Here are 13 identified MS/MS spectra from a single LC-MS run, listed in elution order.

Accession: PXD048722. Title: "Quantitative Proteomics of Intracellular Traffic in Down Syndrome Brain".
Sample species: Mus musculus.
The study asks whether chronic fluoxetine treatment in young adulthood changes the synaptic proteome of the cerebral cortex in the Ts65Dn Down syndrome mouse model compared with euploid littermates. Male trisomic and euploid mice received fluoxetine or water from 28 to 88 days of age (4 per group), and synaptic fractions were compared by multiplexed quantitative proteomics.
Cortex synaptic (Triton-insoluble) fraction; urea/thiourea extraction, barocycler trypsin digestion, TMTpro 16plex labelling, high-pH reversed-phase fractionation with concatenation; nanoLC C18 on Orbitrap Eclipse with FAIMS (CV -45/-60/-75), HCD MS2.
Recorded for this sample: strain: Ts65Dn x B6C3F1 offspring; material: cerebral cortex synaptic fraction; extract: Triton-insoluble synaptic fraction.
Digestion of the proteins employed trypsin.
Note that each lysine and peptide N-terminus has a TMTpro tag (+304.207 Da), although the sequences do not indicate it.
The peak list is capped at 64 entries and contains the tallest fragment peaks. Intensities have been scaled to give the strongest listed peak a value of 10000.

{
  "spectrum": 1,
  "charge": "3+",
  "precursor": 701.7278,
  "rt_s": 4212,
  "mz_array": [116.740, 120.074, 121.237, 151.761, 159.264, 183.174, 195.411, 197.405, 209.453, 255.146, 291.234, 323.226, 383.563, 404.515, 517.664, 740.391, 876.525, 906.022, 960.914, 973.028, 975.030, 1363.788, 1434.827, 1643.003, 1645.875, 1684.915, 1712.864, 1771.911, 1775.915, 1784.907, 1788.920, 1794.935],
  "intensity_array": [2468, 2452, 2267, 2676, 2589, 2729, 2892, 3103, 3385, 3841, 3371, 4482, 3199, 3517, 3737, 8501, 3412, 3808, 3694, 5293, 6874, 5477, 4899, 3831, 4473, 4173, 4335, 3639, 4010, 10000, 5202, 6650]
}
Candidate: NSYATTENKTLPR
Confidence in the match: highly likely
Modified residues: only the fixed ones
Elemental formula: C79[13C]14H153N21[15N]4O29
Calculated monoisotopic mass: 2102.1617 Da
Intensity explained: 20%
Ion assignments:
740.391,b4
1363.788,y9
1434.827,y10
1684.915,y12
255.146,y2-17

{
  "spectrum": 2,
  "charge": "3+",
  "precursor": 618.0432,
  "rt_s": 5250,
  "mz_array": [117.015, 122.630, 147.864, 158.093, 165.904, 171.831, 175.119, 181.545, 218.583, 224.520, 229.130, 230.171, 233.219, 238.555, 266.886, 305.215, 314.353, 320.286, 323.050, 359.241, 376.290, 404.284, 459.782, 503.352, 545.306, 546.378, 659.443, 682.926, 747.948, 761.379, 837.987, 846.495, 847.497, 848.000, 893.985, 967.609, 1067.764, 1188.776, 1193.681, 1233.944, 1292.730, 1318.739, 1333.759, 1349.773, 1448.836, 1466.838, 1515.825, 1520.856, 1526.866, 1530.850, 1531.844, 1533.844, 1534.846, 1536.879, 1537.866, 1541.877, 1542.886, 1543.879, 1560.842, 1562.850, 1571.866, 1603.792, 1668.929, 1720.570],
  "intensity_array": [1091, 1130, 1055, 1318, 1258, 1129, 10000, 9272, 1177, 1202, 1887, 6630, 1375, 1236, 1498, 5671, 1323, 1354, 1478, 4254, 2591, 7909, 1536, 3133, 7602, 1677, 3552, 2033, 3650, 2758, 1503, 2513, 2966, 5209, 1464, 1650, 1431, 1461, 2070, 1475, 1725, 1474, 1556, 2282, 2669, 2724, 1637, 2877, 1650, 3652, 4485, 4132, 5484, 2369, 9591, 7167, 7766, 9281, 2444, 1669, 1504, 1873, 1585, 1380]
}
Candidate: VVGVKSEGEIAR
Confidence in the match: almost certain
Modified residues: only the fixed ones
Elemental formula: C69[13C]14H144N18[15N]4O24
Calculated monoisotopic mass: 1851.1075 Da
Intensity explained: 31%
Ion assignments:
175.119,y1
404.284,b1
545.306,y5
305.215,whole tag
359.241,y3
659.443,b4
503.352,b2
761.379,y7
1448.836,y11
376.290,a1
1349.773,y10
1193.681,y8
682.926,b8^2
229.130,y2-17
546.378,b5^2
158.093,y1-17

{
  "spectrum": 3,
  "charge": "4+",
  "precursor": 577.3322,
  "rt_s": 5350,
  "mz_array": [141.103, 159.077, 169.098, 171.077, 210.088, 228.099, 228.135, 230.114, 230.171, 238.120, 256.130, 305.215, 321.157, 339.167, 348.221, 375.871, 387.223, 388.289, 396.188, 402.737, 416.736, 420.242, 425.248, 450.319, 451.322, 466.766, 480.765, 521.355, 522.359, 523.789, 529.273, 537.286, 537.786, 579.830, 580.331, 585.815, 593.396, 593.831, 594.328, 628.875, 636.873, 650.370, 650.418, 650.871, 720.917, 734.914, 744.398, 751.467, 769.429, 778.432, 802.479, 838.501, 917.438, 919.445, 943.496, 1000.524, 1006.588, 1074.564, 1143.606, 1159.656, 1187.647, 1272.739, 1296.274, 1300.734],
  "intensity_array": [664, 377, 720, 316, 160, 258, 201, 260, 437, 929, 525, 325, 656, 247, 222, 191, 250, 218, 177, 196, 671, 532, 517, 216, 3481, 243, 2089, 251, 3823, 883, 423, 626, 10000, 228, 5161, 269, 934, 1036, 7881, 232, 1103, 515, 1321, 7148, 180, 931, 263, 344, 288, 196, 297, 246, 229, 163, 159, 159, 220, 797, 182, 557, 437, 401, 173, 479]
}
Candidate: DGRGAAQNIIPASTGAAK
Confidence in the match: almost certain
Modified residues: only the fixed ones
Elemental formula: C86[13C]14H170N26[15N]4O31
Calculated monoisotopic mass: 2305.2999 Da
Intensity explained: 75%
Ion assignments:
537.786,b8^2
594.328,b9^2
650.871,b10^2
522.359,y2
451.322,y1
480.765,b7^2
650.418,y4
593.396,y3
734.914,b12^2
238.120,internal PAS-18
1074.564,b8
169.098,internal PA
416.736,b6^2
141.103,internal PA-28
1159.656,a9
420.242,b1
256.130,internal PAS
1300.734,b10
1187.647,b9
529.273,b8-17^2
1272.739,a10
159.077,internal AS
751.467,y5
305.215,whole tag
769.429,b13-18^2
585.815,b9-17^2
744.398,b5-17
230.114,internal TGA
838.501,y6
1006.588,y8
228.135,internal NI
778.432,b13^2
943.496,b7-17

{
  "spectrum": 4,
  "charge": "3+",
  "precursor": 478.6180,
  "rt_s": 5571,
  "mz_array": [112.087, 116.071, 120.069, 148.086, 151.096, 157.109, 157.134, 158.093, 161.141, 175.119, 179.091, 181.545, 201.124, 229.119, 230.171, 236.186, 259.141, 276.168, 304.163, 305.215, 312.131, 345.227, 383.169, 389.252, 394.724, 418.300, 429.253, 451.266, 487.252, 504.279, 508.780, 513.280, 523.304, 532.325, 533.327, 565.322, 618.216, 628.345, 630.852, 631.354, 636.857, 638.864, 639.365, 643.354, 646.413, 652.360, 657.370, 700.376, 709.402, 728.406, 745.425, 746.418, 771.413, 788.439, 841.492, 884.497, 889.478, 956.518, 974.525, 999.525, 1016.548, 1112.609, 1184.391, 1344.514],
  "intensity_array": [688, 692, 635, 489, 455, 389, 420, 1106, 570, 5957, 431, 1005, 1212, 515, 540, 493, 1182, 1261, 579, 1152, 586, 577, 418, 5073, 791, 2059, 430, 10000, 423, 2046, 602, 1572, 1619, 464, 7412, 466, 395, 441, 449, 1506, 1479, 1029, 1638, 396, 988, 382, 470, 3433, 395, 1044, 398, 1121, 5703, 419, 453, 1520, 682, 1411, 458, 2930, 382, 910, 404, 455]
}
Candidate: LDIAGRDITR
Confidence in the match: almost certain
Modified residues: only the fixed ones
Elemental formula: C55[13C]7H109N17[15N]2O19
Calculated monoisotopic mass: 1432.8323 Da
Intensity explained: 69%
Ion assignments:
451.266,y8^2
533.327,b2
175.119,y1
771.413,y7-17
389.252,y3
700.376,y6-17
999.525,y9-17
418.300,b1
504.279,y4
523.304,b7^2
884.497,y8-17
276.168,y2
201.124,internal DI-28
259.141,y2-17
305.215,whole tag
158.093,y1-17
646.413,b3
394.724,y7^2
112.087,Imm-R-17
508.780,y9^2
229.119,internal DI
487.252,y4-17
788.439,y7
643.354,y5-17
157.109,y1-18
1016.548,y9

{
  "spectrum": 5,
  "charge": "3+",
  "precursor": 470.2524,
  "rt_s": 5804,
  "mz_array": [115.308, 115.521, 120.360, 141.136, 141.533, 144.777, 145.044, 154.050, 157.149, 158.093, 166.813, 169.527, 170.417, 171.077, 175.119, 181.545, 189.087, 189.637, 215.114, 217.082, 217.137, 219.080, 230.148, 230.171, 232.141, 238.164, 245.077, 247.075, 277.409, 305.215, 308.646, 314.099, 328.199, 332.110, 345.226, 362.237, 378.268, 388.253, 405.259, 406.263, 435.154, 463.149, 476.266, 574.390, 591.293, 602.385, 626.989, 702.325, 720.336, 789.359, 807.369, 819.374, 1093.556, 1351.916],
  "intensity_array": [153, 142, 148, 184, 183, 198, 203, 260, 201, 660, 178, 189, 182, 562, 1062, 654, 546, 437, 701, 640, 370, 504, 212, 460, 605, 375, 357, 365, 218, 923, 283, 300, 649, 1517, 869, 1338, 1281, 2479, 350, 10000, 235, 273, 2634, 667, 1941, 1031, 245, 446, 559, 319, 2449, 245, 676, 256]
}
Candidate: TPVSEDMLGR
Confidence in the match: almost certain
Modified residues: only the fixed ones
Elemental formula: C53[13C]7H102N14[15N]2O20S
Calculated monoisotopic mass: 1407.7353 Da
Intensity explained: 73%
Ion assignments:
406.263,b1
476.266,y4
807.369,y7
591.293,y5
332.110,internal SED
378.268,a1
175.119,y1
602.385,b3
305.215,whole tag
345.226,y3
215.114,y2-17
574.390,a3
158.093,y1-17
328.199,y3-17
217.082,internal SE
232.141,y2
720.336,y6
189.087,internal SE-28
219.080,internal DM-28
702.325,y6-18
247.075,internal DM
245.077,internal ED
789.359,y7-18
314.099,internal SED-18
463.149,internal SEDM

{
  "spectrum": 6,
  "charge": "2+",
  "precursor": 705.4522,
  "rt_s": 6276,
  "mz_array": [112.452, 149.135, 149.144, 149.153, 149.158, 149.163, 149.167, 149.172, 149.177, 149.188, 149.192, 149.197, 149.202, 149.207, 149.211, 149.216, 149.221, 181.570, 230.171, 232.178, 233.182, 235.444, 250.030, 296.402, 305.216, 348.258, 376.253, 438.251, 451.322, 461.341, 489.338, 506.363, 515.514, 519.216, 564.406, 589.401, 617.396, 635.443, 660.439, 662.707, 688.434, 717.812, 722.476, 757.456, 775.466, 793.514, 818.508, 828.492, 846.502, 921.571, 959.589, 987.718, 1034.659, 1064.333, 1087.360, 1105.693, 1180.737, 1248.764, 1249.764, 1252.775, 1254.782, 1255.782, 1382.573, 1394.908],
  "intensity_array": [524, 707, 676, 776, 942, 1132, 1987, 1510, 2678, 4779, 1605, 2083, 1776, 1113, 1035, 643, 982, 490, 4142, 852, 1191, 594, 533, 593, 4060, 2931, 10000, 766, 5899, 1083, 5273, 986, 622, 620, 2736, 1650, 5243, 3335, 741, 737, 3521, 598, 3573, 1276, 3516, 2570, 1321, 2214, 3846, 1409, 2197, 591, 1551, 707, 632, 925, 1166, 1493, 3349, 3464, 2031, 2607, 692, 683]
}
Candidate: ALQASALK
Confidence in the match: almost certain
Modified residues: only the fixed ones
Elemental formula: C51[13C]14H114N12[15N]4O17
Calculated monoisotopic mass: 1408.8899 Da
Intensity explained: 56%
Ion assignments:
376.253,b1
451.322,y1
489.338,b2
617.396,b3
305.216,whole tag
846.502,b6
722.476,y4
688.434,b4
775.466,b5
635.443,y3
348.258,a1
564.406,y2
793.514,y5
828.492,b6-18
959.589,b7
589.401,a3
1034.659,y7
921.571,y6
818.508,a6
757.456,b5-18
461.341,a2
660.439,a4

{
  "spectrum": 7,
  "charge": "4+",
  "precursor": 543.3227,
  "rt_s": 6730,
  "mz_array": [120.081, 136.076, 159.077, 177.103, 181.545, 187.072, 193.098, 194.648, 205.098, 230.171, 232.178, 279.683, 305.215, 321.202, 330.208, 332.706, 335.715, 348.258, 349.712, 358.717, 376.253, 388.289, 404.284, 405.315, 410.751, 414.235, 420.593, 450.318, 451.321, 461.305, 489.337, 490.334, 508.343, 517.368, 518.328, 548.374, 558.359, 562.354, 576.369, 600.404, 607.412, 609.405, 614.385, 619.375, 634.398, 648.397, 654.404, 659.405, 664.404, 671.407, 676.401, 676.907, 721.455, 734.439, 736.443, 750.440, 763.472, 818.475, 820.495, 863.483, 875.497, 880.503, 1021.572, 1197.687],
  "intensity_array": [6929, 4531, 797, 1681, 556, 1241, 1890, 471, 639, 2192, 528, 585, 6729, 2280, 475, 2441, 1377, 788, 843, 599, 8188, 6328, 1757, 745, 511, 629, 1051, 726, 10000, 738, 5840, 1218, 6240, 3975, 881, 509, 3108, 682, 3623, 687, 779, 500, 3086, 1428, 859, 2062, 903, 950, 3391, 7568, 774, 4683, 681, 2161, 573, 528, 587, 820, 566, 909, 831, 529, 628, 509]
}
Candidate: ALSTGEKGFGYK
Confidence in the match: almost certain
Modified residues: only the fixed ones
Elemental formula: C81[13C]21H163N17[15N]6O27
Calculated monoisotopic mass: 2169.2615 Da
Intensity explained: 63%
Ion assignments:
451.321,y1
376.253,b1
671.407,y3
120.081,Imm-F
305.215,whole tag
489.337,b2
676.907,b8^2
136.076,Imm-Y
576.369,b3
558.359,b3-18
614.385,y2
734.439,b5
648.397,b7^2
177.103,internal GF-28
619.375,internal GEK
187.072,internal GE
490.334,internal KG
659.405,b4-18
863.483,b6
654.404,y6^2
875.497,y5
818.475,y4
159.077,internal TG
348.258,a1
676.401,internal GEKG
562.354,internal EK
205.098,internal GF
750.440,b9^2
548.374,a3
Likely interfering peptide: VIM(+15.99)VGSGGVGK, 3+, precursor 543.33. Ions: y2 508.343, b2 517.368, y3 607.412, b3 664.404, y5 721.455, b4 763.472, b5 820.495, b8 1021.572

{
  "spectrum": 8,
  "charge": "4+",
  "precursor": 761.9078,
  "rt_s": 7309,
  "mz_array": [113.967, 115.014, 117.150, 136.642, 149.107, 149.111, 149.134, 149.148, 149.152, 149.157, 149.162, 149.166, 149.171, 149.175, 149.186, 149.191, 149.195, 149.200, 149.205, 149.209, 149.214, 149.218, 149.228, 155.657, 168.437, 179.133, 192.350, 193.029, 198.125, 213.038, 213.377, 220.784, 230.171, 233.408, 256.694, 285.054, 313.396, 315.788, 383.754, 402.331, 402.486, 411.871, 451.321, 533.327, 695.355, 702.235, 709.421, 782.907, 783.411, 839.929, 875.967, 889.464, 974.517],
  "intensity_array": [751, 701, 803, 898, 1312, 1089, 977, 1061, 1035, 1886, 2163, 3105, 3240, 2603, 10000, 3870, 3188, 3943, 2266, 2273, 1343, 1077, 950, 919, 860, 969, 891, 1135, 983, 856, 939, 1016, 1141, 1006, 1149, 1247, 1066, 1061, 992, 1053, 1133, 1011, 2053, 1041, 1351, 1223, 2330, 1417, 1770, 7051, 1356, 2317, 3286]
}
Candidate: GFSEEQLRQGQNVIGLQM(+15.99)GSNK
Confidence in the match: highly likely
Modified residues: oxidation on M18
Elemental formula: C117[13C]14H216N34[15N]4O42S
Calculated monoisotopic mass: 3043.6006 Da
Intensity explained: 21%
Ion assignments:
839.929,b12^2
974.517,b15^2
709.421,y4
889.464,b13^2
451.321,y1
783.411,b11^2 M+1
782.907,b11^2

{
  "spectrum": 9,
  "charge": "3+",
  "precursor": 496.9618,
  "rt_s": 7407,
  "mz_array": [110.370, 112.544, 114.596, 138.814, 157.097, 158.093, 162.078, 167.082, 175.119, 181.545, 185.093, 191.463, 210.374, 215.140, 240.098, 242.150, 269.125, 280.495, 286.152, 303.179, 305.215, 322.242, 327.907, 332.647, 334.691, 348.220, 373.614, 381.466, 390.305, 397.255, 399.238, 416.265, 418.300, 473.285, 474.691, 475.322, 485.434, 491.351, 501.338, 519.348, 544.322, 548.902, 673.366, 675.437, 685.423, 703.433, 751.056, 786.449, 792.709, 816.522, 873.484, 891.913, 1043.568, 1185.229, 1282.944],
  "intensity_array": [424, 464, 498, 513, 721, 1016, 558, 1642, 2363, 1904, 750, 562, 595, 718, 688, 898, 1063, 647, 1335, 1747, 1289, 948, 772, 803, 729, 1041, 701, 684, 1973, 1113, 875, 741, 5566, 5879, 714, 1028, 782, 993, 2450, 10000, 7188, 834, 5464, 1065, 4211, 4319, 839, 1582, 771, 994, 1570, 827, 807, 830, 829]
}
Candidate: LTPSLEAGLQR
Confidence in the match: almost certain
Modified residues: only the fixed ones
Elemental formula: C59[13C]7H114N16[15N]2O20
Calculated monoisotopic mass: 1487.8632 Da
Intensity explained: 74%
Ion assignments:
519.348,b2
544.322,y5
473.285,y4
418.300,b1
673.366,y6
703.433,b4
685.423,b4-18
501.338,b2-18
175.119,y1
390.305,a1
303.179,y2
167.082,internal PS-18
786.449,y7
873.484,y8
286.152,y2-17
305.215,whole tag
675.437,a4
158.093,y1-17
816.522,b5
491.351,a2
242.150,internal LQ
399.238,y3-17
185.093,internal PS
416.265,y3
157.097,internal PS-28

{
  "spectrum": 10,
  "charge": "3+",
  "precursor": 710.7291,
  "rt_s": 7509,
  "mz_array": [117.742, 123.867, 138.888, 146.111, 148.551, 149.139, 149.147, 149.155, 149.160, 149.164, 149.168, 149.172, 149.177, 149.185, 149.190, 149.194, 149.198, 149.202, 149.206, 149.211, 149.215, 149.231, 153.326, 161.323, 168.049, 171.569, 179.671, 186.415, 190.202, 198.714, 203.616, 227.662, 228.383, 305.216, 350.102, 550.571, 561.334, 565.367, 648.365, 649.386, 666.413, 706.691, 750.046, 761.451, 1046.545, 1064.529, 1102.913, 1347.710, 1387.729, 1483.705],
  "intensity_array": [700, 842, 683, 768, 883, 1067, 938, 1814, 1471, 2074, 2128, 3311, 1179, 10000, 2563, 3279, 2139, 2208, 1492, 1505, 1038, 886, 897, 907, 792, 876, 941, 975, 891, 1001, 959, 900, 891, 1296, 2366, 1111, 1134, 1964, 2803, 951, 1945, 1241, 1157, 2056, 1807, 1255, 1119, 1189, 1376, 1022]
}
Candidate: QAGSISM(+15.99)DLQLTNK
Confidence in the match: highly likely
Modified residues: oxidation on M7
Elemental formula: C78[13C]14H158N20[15N]4O30S
Calculated monoisotopic mass: 2129.1647 Da
Intensity explained: 18%
Ion assignments:
648.365,b4
761.451,b5
565.367,y2
666.413,y3
1046.545,b8-64
305.216,whole tag
561.334,b3
649.386,y3-17

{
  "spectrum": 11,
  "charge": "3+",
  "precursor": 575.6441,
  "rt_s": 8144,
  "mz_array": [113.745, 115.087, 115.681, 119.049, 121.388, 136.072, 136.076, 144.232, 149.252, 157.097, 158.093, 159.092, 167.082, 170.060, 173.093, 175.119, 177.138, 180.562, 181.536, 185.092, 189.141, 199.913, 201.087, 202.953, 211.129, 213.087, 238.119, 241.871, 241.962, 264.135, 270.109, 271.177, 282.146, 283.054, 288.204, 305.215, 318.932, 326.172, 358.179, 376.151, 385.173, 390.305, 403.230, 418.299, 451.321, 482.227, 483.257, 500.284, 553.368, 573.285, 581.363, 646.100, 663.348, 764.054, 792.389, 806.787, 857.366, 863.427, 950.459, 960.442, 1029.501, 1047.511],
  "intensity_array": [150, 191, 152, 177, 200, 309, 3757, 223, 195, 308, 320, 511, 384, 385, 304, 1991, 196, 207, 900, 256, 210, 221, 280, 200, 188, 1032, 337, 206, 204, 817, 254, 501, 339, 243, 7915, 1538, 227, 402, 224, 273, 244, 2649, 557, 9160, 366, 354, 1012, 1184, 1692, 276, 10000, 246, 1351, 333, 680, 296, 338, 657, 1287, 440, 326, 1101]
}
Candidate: LYPPSAEYPDLR
Confidence in the match: almost certain
Modified residues: only the fixed ones
Elemental formula: C74[13C]7H122N16[15N]2O23
Calculated monoisotopic mass: 1723.9106 Da
Intensity explained: 86%
Ion assignments:
581.363,b2
418.299,b1
288.204,y2
136.076,Imm-Y
390.305,a1
175.119,y1
553.368,a2
305.215,whole tag
663.348,y5
950.459,y8
500.284,y4
1047.511,y9
213.087,internal PD
483.257,y4-17
264.135,internal PPS-18
792.389,y6
863.427,y7
403.230,y3
271.177,y2-17
326.172,internal PDL
167.082,internal PS-18
482.227,internal PPSAE
282.146,internal PPS
1029.501,y9-18
158.093,y1-17
157.097,internal PS-28
173.093,internal AE-28
201.087,internal AE
376.151,internal YPD
185.092,internal PS
385.173,internal PSAE
358.179,internal YPP

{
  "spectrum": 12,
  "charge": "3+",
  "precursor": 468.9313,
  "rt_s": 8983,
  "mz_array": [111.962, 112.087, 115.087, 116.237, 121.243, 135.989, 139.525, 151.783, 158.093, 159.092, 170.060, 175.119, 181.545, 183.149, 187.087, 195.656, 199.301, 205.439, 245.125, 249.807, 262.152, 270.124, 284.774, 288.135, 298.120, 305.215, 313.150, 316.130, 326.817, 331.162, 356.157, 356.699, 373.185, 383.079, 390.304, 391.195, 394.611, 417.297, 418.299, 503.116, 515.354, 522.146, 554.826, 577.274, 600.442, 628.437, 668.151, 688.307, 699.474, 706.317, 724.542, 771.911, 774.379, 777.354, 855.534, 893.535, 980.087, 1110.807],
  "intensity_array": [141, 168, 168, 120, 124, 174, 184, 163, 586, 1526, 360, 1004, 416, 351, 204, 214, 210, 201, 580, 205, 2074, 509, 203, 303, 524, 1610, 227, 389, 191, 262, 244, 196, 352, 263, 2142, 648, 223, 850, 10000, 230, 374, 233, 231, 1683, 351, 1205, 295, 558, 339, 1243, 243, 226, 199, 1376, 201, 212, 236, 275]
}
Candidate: IPLAEWESR
Confidence in the match: almost certain
Modified residues: only the fixed ones
Elemental formula: C58[13C]7H102N14[15N]2O18
Calculated monoisotopic mass: 1403.7734 Da
Intensity explained: 76%
Ion assignments:
418.299,b1
390.304,a1
262.152,y2
577.274,y4
305.215,whole tag
159.092,Imm-W
777.354,y6
706.317,y5
628.437,b3
175.119,y1
391.195,y3
158.093,y1-17
245.125,y2-17
688.307,y5-18
298.120,internal EW-18
316.130,internal EW
515.354,b2
373.185,y3-18
600.442,a3
699.474,b4
288.135,internal EW-28
112.087,Imm-R-17

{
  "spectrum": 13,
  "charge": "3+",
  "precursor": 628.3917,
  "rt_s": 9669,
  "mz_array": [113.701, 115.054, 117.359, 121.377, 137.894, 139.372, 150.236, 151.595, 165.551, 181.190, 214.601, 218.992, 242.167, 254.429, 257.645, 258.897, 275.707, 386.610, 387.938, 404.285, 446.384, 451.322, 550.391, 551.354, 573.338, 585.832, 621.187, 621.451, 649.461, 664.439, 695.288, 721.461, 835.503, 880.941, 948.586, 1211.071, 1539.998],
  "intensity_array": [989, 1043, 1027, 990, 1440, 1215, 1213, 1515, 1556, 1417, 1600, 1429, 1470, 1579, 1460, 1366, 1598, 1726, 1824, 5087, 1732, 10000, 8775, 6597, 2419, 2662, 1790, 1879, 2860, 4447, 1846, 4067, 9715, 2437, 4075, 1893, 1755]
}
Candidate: VFIGNLNTAVVK
Confidence in the match: almost certain
Modified residues: only the fixed ones
Elemental formula: C75[13C]14H149N17[15N]4O22
Calculated monoisotopic mass: 1882.1537 Da
Intensity explained: 55%
Ion assignments:
451.322,y1
835.503,b5
550.391,y2
551.354,b2
404.285,b1
664.439,b3
948.586,b6
721.461,b4
649.461,y3